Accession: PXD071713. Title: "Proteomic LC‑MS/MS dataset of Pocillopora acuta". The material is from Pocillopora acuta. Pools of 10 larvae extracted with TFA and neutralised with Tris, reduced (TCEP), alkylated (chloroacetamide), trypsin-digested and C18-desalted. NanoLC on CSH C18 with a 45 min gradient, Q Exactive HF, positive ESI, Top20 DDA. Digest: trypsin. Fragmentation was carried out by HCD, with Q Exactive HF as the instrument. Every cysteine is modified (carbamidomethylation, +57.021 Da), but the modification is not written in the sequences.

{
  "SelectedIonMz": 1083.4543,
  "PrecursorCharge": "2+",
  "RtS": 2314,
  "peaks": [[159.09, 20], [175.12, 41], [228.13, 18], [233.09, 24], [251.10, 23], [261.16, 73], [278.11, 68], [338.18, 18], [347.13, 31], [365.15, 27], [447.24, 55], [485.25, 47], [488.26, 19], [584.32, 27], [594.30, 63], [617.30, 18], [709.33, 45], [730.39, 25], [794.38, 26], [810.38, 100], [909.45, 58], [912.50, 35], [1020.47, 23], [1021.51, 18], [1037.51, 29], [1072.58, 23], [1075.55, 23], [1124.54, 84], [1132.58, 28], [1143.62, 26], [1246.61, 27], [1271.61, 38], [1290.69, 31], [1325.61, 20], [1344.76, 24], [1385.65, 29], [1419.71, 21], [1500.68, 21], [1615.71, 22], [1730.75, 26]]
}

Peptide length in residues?
It has 18 residues.

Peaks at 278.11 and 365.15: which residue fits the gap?
With a residue mass of 87.03, serine (S) matches the gap of 87.04.

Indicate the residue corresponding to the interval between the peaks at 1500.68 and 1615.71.
Taking the difference yields 115.03, in agreement with aspartate (D), residue mass 115.03.

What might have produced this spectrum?
YNSADDDNFSQVTDFWNK
Certainty: very high

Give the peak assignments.
immonium W 159.09
internal QV 228.13
y_2 261.16
b_2 278.11
b_3-H2O 347.13
b_3 365.15
y_3 447.24
y_4 594.30
y_5 709.33
y_6 810.38
y_7 909.45
y_8 1037.51
y_9 1124.54
y_10 1271.61
y_11 1385.65
y_12 1500.68
y_13 1615.71

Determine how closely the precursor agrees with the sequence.
Calculation gives m/z 1083.4560, hence an error of -1.5 ppm.

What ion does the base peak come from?
Ion: y_6. m/z: 810.38. Corresponds to the last 6 residues (TDFWNK), charge 1+.

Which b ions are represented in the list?
b2 and b3.

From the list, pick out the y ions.
y2, y3, y4, y5, y6, y7, y8, y9, y10, y11, y12 and y13.